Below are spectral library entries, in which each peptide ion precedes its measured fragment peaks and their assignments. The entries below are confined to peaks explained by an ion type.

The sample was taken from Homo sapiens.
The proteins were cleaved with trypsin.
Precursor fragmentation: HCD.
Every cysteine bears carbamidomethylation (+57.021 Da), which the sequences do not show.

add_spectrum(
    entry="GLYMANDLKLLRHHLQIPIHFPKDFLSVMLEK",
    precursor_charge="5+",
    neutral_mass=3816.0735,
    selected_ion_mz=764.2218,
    mz=[110.071,120.081,129.102,130.086,136.076,143.118,147.113,171.112,258.144,276.155,334.176,389.240,520.279,619.351,653.857,706.380,727.393,730.200,795.920,819.464,900.993,937.870,966.534,980.559,1081.562,1118.300,1118.629,1306.706],
    intensity=[0.133,0.051,0.102,0.045,0.833,1.000,0.082,0.243,0.070,0.089,0.250,0.070,0.076,0.035,0.252,0.135,0.157,0.091,0.058,0.059,0.136,0.058,0.064,0.040,0.122,0.046,0.107,0.276],
    annotation=["immonium H","immonium F","y1-H2O","y1-NH3","immonium Y","a2","y1","b2","y2-H2O","y2","b3","y3","y4","y5","y11(2+)","y6","y12(2+)","y30(5+)","y13(2+)","y7","y15(2+)","y23(3+)","y8","y24(3+)","y9","y28(3+)","y28(3+) 13C","y11"]
)
Reliability: 99%

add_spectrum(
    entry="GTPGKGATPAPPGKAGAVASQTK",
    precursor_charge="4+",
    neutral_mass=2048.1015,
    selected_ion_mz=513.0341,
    mz=[147.113,159.077,228.134,248.161,283.178,354.213,380.231,404.563,463.254,534.290,557.815,597.340,606.341,609.331,631.017,633.356,642.359,652.340,670.352,761.415,804.940,832.454,838.446,1114.627],
    intensity=[0.054,0.107,0.044,0.051,0.113,0.035,0.053,0.310,0.047,0.092,0.377,0.040,1.000,0.034,0.113,0.077,0.032,0.068,0.078,0.120,0.034,0.143,0.049,0.078],
    annotation=["y1","b2","a3","y2","int(PGK)","int(PGKA)","int(PPGK)","y13(3+)","y4","y5","y12(2+)","y13-H2O(2+)","y13(2+)","b14(2+)","y21(3+)","y6","a8","b8-H2O","b8","y8","y18(2+)","y9","b10","y12"]
)
Reliability: 99%

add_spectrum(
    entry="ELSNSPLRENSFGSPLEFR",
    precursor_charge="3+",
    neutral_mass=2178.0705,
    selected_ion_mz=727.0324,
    mz=[174.087,175.119,183.149,184.072,202.082,205.097,211.144,215.139,225.123,243.134,244.093,271.103,289.114,292.130,312.155,322.187,330.166,331.187,340.185,365.697,374.702,400.195,426.200,451.231,513.230,531.242,564.315,605.297,610.335,614.301,644.341,661.366,697.362,719.857,748.399,776.401,787.409,805.421,815.922,816.418,824.926,859.438,859.935,868.443,879.469,897.482,916.462,916.954,925.464,952.489,959.976,960.472,968.980,1008.512,1025.525,1039.521,1122.554,1140.562,1153.565,1209.588,1227.598,1282.609,1500.707,1518.724,1615.773],
    intensity=[0.020,0.038,0.025,0.023,0.117,0.017,0.020,0.548,0.093,0.141,0.021,0.017,0.049,0.019,0.077,0.178,0.023,0.204,0.017,0.022,0.033,0.016,0.034,0.060,0.154,0.032,0.074,0.060,0.031,0.021,0.026,0.541,0.056,0.074,0.156,0.028,0.035,0.717,0.060,0.118,0.674,0.042,0.074,0.349,0.032,0.017,0.036,0.059,0.277,0.193,0.078,0.185,1.000,0.035,0.036,0.104,0.047,0.023,0.026,0.095,0.048,0.025,0.022,0.019,0.019],
    annotation=["int(SN-CO)","y1","int(PL-CO)","int(SN-H2O)","int(SN)","int(FG)","int(PL)","a2","b2-H2O","b2","int(EN)","int(SNS-H2O)","int(SNS)","int(SFG)","b3-H2O","y2","b3","y5(2+)","int(PLE)","y6-H2O(2+)","y6(2+)","int(REN)","b4-H2O","y3","b5-H2O","b5","y4","b11-H2O(2+)","int(PLREN)","b11(2+)","y5-NH3","y5","int(PLRENS)","y12(2+)","y6","y13(2+)","y7-H2O","y7","y14-H2O(2+)","y14-NH3(2+)","y14(2+)","y15-H2O(2+)","y15-NH3(2+)","y15(2+)","b8-H2O","b8","y16-H2O(2+)","y16-NH3(2+)","y16(2+)","y8","y17-H2O(2+)","y17-NH3(2+)","y17(2+)","b9-H2O","y18(2+)","y9","b10-H2O","b10","y10","b11-H2O","b11","y11","b14-H2O","b14","b15"]
)
Reliability: 99%

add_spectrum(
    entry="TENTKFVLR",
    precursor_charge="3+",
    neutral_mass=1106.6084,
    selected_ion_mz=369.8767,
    mz=[102.055,112.087,120.081,158.093,175.119,203.103,231.097,271.176,288.203,323.208,331.723,345.136,387.271,439.266,494.782,517.309,534.340,662.435,763.475],
    intensity=[0.170,0.051,0.607,0.099,0.757,0.374,0.115,0.156,0.462,0.048,0.032,0.028,0.495,0.029,0.043,0.034,1.000,0.273,0.100],
    annotation=["immonium E","immonium R-NH3","immonium F","y1-NH3","y1","a2","b2","y2-NH3","y2","y5-NH3(2+)","y5(2+)","b3","y3","y7(2+)","y8-H2O(2+)","y4-NH3","y4","y5","y6"]
)
Reliability: 99%